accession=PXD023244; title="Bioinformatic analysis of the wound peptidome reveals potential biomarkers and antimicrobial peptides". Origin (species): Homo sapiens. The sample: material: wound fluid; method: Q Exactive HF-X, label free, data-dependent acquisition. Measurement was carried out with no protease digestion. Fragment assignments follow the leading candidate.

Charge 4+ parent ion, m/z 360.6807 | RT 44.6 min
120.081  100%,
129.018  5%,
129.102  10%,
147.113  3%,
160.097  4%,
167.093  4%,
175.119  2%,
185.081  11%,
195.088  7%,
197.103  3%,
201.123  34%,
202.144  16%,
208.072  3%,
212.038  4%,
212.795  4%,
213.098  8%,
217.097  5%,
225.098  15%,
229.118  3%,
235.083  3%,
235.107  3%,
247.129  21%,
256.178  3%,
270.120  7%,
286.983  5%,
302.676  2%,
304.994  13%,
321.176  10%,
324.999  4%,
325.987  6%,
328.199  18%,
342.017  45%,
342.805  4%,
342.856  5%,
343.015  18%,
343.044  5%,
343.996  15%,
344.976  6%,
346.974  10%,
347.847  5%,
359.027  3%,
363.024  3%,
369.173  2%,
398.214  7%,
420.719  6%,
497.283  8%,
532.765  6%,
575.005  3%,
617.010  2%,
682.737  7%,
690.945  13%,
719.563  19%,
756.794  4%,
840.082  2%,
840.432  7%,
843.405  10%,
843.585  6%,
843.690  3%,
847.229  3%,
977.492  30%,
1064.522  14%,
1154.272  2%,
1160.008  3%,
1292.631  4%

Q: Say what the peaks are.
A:
m/z 213.098: y2+
m/z 270.120: y3+
m/z 398.214: y4+
m/z 497.283: y5+
m/z 840.432: y9+
m/z 420.719: y9++
m/z 977.492: y10+
m/z 1064.522: y11+
m/z 532.765: y11++
m/z 1292.631: y13+
m/z 195.088: y2-H2O+
m/z 235.107: a2+
m/z 120.081: immonium F

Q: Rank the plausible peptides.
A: FDLSHGSAQVKGHG
Probability correct: 0.99

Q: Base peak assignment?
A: What appears at m/z 120.081 is immonium F, namely the immonium ion of phenylalanine.

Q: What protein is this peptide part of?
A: Hemoglobin subunit alpha (HBA1, P69905), residues 47 to 60; the same sequence is also encoded elsewhere (other genes: 1).

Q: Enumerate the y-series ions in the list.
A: y2, y3, y4, y5, y9, y10, y11 and y13.